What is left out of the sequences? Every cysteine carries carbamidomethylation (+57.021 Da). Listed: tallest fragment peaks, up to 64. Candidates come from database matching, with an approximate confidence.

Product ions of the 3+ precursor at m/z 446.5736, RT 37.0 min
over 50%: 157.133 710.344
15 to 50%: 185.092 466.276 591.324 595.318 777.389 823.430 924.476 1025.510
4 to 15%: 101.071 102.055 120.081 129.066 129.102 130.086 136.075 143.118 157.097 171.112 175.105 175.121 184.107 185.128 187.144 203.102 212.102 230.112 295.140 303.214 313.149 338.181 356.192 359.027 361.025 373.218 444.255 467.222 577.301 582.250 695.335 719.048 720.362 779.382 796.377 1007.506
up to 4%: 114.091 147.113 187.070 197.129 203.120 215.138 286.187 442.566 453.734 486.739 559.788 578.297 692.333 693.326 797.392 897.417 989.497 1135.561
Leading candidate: AIGATTLDEYRK, 99%
Mods: none
Ion assignments:
- 101.071: internal GA-CO
- 102.055: immonium E
- 129.066: internal GA
- 129.102: y1-H2O
- 130.086: y1-NH3
- 136.075: immonium Y
- 143.118: internal IG-CO
- 147.113: y1
- 157.133: a2
- 171.112: internal IG
- 175.105: internal TT-CO
- 185.092: internal TT-H2O
- 185.128: b2
- 187.144: internal TL-CO
- 197.129: internal TL-H2O
- 203.102: internal TT
- 212.102: internal GAT-H2O
- 215.138: internal TL
- 230.112: internal GAT
- 286.187: y2-NH3
- 303.214: y2
- 453.734: y7-H2O++
- 466.276: y3
- 578.297: y4-NH3
- 595.318: y4
- 692.333: y5-H2O
- 710.344: y5
- 823.430: y6
- 924.476: y7
- 1007.506: y8-H2O

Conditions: The digesting enzyme was trypsin. MS instrument: Q Exactive.